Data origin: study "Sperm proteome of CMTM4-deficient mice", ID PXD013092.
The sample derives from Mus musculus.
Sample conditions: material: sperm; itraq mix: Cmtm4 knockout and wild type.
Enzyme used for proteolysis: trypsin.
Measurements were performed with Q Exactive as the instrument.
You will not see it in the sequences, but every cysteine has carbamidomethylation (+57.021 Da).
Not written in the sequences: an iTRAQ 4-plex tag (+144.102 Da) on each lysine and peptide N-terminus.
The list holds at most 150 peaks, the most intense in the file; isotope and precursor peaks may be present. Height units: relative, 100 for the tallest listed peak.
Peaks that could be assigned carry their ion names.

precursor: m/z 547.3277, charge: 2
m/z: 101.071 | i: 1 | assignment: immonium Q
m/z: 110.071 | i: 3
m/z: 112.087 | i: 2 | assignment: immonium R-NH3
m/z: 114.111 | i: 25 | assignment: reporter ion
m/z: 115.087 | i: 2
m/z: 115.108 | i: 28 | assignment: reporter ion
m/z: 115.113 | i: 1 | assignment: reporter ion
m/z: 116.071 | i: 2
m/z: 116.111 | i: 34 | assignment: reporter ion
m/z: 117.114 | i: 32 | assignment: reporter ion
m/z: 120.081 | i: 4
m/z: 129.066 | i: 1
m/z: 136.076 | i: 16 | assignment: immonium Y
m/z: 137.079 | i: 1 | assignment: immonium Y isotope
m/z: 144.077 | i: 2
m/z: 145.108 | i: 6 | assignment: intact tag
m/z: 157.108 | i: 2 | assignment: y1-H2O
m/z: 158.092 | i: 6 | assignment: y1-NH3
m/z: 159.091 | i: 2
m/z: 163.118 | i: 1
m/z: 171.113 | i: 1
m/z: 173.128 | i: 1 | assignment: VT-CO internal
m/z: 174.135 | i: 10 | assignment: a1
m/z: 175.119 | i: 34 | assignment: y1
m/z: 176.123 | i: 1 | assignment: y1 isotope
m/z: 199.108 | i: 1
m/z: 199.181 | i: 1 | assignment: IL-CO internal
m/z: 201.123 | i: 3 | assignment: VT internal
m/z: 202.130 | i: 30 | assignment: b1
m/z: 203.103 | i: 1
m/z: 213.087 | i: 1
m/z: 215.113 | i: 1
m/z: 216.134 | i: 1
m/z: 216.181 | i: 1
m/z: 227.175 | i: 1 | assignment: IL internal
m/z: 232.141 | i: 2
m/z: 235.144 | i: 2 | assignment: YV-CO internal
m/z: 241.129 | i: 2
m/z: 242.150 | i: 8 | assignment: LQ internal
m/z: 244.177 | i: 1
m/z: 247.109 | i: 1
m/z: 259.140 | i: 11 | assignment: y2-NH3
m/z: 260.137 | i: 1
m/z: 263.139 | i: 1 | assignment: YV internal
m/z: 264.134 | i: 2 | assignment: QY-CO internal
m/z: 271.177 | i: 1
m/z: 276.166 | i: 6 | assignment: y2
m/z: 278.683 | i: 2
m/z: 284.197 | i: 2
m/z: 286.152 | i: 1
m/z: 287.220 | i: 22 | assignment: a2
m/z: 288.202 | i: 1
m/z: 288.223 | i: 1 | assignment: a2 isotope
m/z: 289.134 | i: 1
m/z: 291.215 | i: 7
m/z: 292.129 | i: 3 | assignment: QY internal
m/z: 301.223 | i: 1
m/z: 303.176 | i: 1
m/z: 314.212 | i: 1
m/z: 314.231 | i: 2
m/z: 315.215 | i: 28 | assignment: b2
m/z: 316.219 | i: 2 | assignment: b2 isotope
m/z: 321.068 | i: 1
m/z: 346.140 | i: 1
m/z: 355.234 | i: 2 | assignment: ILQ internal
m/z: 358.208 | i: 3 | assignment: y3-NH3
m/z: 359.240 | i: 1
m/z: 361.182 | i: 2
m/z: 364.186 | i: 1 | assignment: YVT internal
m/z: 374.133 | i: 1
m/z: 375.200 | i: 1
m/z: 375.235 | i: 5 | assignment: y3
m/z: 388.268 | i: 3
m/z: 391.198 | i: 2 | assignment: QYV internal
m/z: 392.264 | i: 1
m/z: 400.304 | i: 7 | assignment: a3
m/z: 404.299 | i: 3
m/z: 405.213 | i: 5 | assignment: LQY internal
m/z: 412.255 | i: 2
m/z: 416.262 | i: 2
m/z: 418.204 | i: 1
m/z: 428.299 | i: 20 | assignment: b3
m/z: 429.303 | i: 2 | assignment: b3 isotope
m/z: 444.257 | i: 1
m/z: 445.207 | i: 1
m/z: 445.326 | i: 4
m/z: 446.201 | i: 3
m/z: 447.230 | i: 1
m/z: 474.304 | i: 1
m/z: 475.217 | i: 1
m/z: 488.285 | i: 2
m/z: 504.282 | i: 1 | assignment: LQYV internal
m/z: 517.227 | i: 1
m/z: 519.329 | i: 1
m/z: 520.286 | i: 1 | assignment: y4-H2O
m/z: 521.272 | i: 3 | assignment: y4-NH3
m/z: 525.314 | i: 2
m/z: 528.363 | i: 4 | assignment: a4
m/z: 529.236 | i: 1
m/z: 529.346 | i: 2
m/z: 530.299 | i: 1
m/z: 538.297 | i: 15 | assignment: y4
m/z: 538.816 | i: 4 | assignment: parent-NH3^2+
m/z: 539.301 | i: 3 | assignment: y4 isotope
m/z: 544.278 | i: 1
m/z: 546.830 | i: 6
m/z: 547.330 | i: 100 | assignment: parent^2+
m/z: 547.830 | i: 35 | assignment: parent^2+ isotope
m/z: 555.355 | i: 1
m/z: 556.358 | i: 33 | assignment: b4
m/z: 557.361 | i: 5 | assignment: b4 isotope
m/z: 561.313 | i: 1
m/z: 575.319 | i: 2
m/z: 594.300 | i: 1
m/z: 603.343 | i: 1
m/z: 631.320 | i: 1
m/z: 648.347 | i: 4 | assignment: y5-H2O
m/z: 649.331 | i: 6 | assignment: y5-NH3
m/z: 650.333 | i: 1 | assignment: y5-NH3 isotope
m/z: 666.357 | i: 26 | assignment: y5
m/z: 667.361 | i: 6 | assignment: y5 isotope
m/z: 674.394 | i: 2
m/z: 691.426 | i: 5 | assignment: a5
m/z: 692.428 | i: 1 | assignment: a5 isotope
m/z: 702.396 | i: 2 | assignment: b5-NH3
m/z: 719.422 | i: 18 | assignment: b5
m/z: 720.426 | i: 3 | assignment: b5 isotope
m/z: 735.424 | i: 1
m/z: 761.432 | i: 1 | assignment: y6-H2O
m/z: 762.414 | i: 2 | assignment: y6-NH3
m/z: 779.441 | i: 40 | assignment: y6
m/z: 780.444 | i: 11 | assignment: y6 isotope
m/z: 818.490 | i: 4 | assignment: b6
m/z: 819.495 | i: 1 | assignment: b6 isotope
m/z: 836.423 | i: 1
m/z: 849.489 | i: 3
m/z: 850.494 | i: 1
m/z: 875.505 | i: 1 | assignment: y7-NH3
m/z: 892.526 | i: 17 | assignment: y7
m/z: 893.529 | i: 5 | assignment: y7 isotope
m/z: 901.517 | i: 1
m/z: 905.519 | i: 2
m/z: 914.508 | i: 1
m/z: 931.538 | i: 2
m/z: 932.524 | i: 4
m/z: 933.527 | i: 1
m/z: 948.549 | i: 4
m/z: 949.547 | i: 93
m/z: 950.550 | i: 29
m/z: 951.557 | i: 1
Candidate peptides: {"GILQYVTR": "99%"}
Modified residues: only the fixed ones
Molecular formula: C47[13C]3H84N13[15N]O13
Calculated monoisotopic mass: 1092.6413 Da
Precursor error: -0.4 ppm
Cleavages seen: 7 of 7
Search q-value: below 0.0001
Protein: Spermatogenesis-associated protein 20 (Spata20, Q80YT5)
Position in protein: 367-374
Species: Mus musculus
Measured neutral mass: 1092.641 Da
Residues whose order the peaks leave open: none